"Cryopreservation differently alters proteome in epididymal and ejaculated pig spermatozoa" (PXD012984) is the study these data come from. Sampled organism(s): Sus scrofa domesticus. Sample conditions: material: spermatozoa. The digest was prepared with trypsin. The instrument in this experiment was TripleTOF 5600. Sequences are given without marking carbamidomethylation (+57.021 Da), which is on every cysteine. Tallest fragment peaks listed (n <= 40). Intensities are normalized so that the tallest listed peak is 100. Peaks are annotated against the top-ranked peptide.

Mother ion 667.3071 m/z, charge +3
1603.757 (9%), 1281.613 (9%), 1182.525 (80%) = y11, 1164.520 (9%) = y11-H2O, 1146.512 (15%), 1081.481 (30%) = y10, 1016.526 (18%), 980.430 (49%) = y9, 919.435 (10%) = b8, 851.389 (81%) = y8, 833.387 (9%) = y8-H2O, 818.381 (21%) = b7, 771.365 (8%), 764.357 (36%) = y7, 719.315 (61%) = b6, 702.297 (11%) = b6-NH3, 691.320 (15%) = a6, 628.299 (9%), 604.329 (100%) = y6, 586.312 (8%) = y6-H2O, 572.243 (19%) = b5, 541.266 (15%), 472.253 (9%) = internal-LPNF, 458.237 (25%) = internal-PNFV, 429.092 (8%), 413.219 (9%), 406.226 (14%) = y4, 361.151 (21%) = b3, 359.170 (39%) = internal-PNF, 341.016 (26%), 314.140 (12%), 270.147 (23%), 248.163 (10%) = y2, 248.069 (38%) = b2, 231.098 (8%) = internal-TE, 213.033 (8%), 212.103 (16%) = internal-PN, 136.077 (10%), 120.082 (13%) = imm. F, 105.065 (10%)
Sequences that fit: {"SCLPNFVTTESCPTSATK": "99%"}
Calculated monoisotopic mass: 1998.9027 Da | Precursor mass error: -1.6 ppm | Share of listed intensity explained: 80% | Backbone bonds with an ion: 12 of 17 | Measured neutral mass: 1998.899 Da